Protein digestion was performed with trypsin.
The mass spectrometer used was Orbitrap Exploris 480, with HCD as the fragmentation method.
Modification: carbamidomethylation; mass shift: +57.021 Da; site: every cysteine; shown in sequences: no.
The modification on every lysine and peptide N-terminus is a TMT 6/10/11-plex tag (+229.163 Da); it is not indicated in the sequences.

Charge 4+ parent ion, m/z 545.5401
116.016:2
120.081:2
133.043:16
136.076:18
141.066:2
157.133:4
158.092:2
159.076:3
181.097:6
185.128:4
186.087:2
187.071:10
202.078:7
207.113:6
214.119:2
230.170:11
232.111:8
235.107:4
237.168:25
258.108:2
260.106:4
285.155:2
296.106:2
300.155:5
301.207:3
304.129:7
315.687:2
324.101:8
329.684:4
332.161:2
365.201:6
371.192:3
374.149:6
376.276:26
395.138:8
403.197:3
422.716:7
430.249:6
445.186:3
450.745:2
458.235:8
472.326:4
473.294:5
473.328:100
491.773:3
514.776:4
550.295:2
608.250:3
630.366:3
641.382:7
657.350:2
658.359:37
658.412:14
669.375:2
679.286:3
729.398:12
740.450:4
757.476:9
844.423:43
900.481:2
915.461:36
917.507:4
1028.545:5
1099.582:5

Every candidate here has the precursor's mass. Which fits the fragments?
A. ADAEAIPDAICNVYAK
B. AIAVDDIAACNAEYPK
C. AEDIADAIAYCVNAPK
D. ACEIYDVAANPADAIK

Select C (AEDIADAIAYCVNAPK).

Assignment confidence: 0.99
Interpreted peaks: [(376.276, "y1"), (473.328, "y2"), (237.168, "y2^2+"), (658.412, "y4"), (757.476, "y5"), (917.507, "y6"), (301.207, "b1"), (430.249, "b2"), (658.359, "b4"), (729.398, "b5"), (844.423, "b6"), (915.461, "b7"), (1028.545, "b8"), (1099.582, "b9"), (641.382, "y4-NH3"), (740.450, "y5-NH3"), (900.481, "y6-NH3"), (450.745, "y6-NH3^2+"), (630.366, "a4"), (157.133, "internal IA-CO"), (158.092, "internal NA-CO"), (159.076, "internal AD-CO"), (185.128, "internal IA"), (186.087, "internal NA"), (187.071, "internal AD"), (207.113, "internal AY-CO"), (214.119, "internal VN"), (232.111, "internal CV-CO"), (235.107, "internal AY"), (258.108, "internal ADA"), (260.106, "internal CV"), (285.155, "internal VNA"), (296.106, "internal YC-CO"), (300.155, "internal DIA"), (324.101, "internal YC"), (371.192, "internal IADA"), (374.149, "internal CVN"), (395.138, "internal AYC"), (445.186, "internal CVNA"), (133.043, "Imm-C(cam)"), (136.076, "Imm-Y"), (230.170, "cleaved tag")]